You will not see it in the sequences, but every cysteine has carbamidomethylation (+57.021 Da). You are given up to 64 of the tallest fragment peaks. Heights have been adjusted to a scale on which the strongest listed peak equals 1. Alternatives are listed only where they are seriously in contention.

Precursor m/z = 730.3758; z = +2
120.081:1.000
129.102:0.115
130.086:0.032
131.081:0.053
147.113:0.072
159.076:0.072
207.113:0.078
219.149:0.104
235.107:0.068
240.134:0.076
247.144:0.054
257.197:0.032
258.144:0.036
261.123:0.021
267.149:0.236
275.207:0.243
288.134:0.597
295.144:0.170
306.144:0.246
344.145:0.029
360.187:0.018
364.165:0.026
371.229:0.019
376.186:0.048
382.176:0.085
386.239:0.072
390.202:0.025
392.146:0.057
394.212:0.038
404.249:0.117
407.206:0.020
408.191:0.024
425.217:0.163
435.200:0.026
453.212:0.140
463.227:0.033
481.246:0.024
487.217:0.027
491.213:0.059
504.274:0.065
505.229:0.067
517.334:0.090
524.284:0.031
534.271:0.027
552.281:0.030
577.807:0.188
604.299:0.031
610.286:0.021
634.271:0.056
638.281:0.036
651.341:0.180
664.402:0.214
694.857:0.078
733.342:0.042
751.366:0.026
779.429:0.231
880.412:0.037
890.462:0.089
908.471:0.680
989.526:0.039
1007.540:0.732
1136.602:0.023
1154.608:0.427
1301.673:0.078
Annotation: 120.081 imm F, 129.102 y1-H2O, 130.086 y1-NH3, 131.081 a2, 147.113 y1, 159.076 b2, 207.113 int. SF-CO, 219.149 int. FV-CO, 235.107 int. SF, 240.134 int. EK-H2O, 247.144 int. FV, 257.197 y2-H2O, 258.144 int. EK, 267.149 int. FF-CO, 275.207 y2, 288.134 b3-H2O, 295.144 int. FF, 306.144 b3, 344.145 int. VED, 364.165 int. SFF-H2O, 371.229 int. LEK, 376.186 int. FVE, 382.176 int. SFF, 386.239 y3-H2O, 390.202 int. FLE, 392.146 int. EDF, 394.212 int. FFV, 404.249 y3, 425.217 a4, 435.200 b4-H2O, 453.212 b4, 481.246 int. SFFV, 491.213 int. FVED, 504.274 y8(2+), 505.229 int. EDFL, 517.334 y4, 524.284 a5, 534.271 b5-H2O, 552.281 b5, 577.807 y9(2+), 651.341 y10(2+), 664.402 y5, 694.857 y11(2+), 779.429 y6, 890.462 y7-H2O, 908.471 y7, 989.526 y8-H2O, 1007.540 y8, 1136.602 y9-H2O, 1154.608 y9, 1301.673 y10
Best match: ASFFVEDFLEKK
Certainty: secure
Chemical formula: C70H102N14O20
Monoisotopic mass: 1458.7395 Da
Precursor error: -1.7 ppm
Backbone bonds with an ion: 11 of 11
Residues whose order the peaks leave open: none

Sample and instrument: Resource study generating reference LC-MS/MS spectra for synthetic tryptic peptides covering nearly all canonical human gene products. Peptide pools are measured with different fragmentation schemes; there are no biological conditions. Sample conditions: run type: standard. The fragmentation method was HCD. Origin: chemical peptide synthesis.